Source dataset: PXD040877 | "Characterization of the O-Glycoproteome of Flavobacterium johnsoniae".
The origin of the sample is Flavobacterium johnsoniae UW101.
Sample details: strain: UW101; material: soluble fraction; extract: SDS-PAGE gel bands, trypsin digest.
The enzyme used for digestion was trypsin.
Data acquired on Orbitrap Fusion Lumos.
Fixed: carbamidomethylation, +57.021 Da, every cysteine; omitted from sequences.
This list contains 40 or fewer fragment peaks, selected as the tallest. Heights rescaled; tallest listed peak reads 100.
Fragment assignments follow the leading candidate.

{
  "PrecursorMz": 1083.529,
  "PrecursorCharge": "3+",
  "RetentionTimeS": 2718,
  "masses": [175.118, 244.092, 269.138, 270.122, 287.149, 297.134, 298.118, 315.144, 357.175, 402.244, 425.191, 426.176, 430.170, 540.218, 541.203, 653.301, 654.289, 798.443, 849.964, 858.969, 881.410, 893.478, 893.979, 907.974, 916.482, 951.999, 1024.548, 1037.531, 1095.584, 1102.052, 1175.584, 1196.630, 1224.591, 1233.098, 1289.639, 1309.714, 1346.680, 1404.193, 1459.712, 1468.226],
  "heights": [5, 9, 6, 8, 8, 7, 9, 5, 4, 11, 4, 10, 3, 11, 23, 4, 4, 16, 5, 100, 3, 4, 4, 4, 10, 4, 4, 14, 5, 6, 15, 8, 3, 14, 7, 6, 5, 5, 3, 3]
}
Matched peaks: 175.118 is y1, 244.092 is internal QD, 287.149 is a2, 297.134 is b2-H2O, 298.118 is b2-NH3, 315.144 is b2, 357.175 is internal QDL, 402.244 is y4, 425.191 is b3-H2O, 426.176 is b3-NH3, 430.170 is internal WQD, 540.218 is b4-H2O, 541.203 is b4-NH3, 653.301 is b5-H2O, 654.289 is b5-NH3, 798.443 is y8, 849.964 is y17-H2O++, 858.969 is y17++, 881.410 is b7-H2O, 907.974 is y18-NH3++, 916.482 is y18++, 951.999 is y19++, 1024.548 is y10-NH3, 1037.531 is y21++, 1095.584 is y11-NH3, 1102.052 is y22++, 1175.584 is y23++, 1196.630 is y12-NH3, 1224.591 is y24-NH3++, 1233.098 is y24++, 1289.639 is y25++, 1309.714 is y13-NH3
Best match: QWQDLIDFEGNAN(deam)GFSVLTASRPGIEGGLR - 90%
Modifications: deamidation on N13; Formula: C143H218N40O47; Theoretical neutral mass: 3247.5898 Da; Share of listed intensity explained: 90%; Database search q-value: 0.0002; Protein: Deoxyguanosinetriphosphate triphosphohydrolase (Fjoh_1521, A5FJS0); Protein positions: 150-179; Species: Flavobacterium johnsoniae; Observed mass: 3247.565 Da; Residues the ladder does not order: Q1-W2, Q3-L5, G10-N11, G14-R22, P23-E26, G27-L29